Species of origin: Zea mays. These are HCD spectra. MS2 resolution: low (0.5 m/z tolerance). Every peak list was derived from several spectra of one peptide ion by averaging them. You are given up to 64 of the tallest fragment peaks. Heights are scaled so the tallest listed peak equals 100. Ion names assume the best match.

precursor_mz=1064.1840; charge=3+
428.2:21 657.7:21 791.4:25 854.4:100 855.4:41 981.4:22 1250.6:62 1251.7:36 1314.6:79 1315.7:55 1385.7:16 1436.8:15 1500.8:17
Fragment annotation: y7(2+) 428.2, y11(2+) 657.7, y7 854.4, y7 iso1 855.4, b10 981.4, y11 1314.6, y11 iso1 1315.7, y12 1385.7, y13 1500.8
Top candidate: GHENATAENGPWVITLDAPSYIPVM[+15.9949]QHAR
Probability: 0.60
Other contenders: something unlisted (0.40)